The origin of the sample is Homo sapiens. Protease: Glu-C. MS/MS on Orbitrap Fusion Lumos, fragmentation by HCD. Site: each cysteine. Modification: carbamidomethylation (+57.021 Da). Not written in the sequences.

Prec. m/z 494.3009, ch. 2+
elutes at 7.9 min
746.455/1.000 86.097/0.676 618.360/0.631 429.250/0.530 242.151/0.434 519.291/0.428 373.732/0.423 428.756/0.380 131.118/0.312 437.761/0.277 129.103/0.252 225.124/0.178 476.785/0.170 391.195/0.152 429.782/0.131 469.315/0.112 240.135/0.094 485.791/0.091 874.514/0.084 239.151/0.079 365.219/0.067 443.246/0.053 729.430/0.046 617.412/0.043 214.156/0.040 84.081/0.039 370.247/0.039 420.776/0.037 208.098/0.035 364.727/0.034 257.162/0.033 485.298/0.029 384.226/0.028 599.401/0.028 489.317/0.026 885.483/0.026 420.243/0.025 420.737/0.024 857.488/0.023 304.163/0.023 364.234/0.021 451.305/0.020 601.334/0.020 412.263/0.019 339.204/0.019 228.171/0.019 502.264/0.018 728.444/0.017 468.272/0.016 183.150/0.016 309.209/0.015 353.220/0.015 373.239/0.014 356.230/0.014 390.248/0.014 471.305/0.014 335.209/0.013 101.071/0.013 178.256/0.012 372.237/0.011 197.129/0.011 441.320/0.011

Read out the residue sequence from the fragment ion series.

Taking the precursor at m/z 494.3009 with its charge of 2+, we get a neutral mass of 986.587 Da.

y series (read from the C-terminus; start 19.018, water plus a proton):
y2 304.163: +285.145 = perhaps E + R, or V + W (order unknown)
y3 391.195: +87.032 = S
y4 519.291: +128.096 = K
y5 618.360: +99.069 = V
y6 746.455: +128.095 = K
y7 874.514: +128.059 = Q
Last y ion to MH+: 113.08 = L/I

Series: b; read from: N-terminus; start: a proton (1.007):
b2 242.151: +241.144 = perhaps L/I + Q (order unknown)
b3 370.247: +128.096 = K
b4 469.315: +99.068 = V

The steps fix LQKVKS[285.145 Da], where a mass stands for residues that they leave open. I and L are not distinguished.

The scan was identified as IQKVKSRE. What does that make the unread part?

285.145: RE, 285.144 by calculation
Total: 986.587 Da calculated, 986.587 Da from the precursor.

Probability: 99%
Assignments:
304.163,y2
391.195,y3
519.291,y4
618.360,y5
746.455,y6
373.732,y6 2+
874.514,y7
437.761,y7 2+
242.151,b2
370.247,b3
469.315,b4
420.776,b7 2+
502.264,y4-NH3
601.334,y5-NH3
728.444,y6-H2O
729.430,y6-NH3
364.727,y6-H2O 2+
365.219,y6-NH3 2+
857.488,y7-NH3
428.756,y7-H2O 2+
429.250,y7-NH3 2+
225.124,b2-NH3
353.220,b3-NH3
451.305,b4-H2O
412.263,b7-NH3 2+
214.156,a2
441.320,a4
485.298,precursor-H2O 2+
485.791,precursor-NH3 2+
228.171,int KV
257.162,int QK
356.230,int QKV
372.237,int KSR
471.305,int VKSR
84.081,imm. K-NH3
86.097,imm. L/I
101.071,imm. Q